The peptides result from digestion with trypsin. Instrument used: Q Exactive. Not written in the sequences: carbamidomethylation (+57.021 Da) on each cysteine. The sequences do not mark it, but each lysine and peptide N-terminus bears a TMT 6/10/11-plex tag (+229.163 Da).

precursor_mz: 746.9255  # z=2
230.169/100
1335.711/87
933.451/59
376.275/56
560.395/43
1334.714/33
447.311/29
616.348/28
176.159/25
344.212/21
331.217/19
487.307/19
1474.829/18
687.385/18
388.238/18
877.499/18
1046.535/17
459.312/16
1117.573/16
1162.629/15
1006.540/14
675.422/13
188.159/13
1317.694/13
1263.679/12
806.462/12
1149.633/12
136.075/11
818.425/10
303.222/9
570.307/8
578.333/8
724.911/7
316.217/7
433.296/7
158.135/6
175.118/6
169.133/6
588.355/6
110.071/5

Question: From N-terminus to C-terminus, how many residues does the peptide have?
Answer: 10 residues.

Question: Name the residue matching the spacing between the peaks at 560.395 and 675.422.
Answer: For a gap of 115.027, the match is aspartate (D), with residue mass 115.027.

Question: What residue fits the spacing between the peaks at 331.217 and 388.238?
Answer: The separation is 57.021, consistent with glycine (G) at residue mass 57.021.

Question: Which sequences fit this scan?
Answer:
1) TGVEAMDIAK 99%

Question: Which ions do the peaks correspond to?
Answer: 230.169: intact tag; 303.222: a1; 331.217: b1; 376.275: y1; 388.238: b2; 447.311: y2; 459.312: a3; 487.307: b3; 560.395: y3; 588.355: a4; 616.348: b4; 675.422: y4; 687.385: b5; 806.462: y5; 818.425: b6; 877.499: y6; 933.451: b7; 1006.540: y7; 1046.535: b8; 1117.573: b9; 1162.629: y9

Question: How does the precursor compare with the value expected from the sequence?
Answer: Taking 746.9259 as the calculated m/z, the error equals -0.5 ppm.

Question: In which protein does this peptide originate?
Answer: glycine dehydrogenase (aminomethyl-transferring) (NEMVEDRAFT_v1g173380, A7SR35), residues 426 to 435 (not unique: other genes encoding it, 1).

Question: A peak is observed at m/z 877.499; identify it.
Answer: The peak at m/z 877.499 is y6: the last 6 residues (AMDIAK), charge 1+.